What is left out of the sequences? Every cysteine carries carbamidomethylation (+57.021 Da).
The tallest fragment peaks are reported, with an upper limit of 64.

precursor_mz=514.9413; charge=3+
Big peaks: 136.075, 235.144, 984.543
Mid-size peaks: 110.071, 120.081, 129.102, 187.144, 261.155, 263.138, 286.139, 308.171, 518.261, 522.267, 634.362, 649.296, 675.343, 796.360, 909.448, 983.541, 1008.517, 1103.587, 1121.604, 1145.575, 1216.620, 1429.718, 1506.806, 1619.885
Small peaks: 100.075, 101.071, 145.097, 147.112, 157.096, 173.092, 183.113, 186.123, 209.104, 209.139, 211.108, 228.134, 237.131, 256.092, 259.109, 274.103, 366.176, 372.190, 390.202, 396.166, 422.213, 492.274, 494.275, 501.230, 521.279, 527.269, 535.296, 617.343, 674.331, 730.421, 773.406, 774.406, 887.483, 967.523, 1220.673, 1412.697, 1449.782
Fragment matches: 147.112 y1 +K, 261.155 y2 +N, 390.202 y3 +E, 518.261 y4 +Q, 649.296 y5 +M, 796.360 y6 +F, 909.448 y7 +L, 1008.517 y8 +V, 1145.575 y9 +H, 1216.620 y10 +A, 1429.718 y12 +NV, 228.134 b2 +LN, 535.296 b5 +VAH, 634.362 b6 +V, 129.102 y1-H2O, 372.190 y3-H2O, 501.230 y4-NH3, 1412.697 y12-NH3, 211.108 b2-NH3, 617.343 b6-NH3, 730.421 b7-NH3, 308.171 internal-VAH, 422.213 internal-NVAH, 101.071 Imm-Q, 110.071 Imm-H, 120.081 Imm-F
Proposed sequence: LNVAHVLFMQENK (confidence 99%)
Elemental formula: C69H111N19O19S; Theoretical neutral mass: 1541.8024 Da; Matched intensity: 35%; Bond coverage: 12 of 12; Observed mass: 1541.802 Da; Order not fixed by the main ion series: none

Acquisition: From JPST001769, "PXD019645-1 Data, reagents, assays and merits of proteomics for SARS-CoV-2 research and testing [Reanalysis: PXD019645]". Proteolysis was carried out with trypsin. Measurements were performed with Orbitrap Fusion Lumos as the instrument.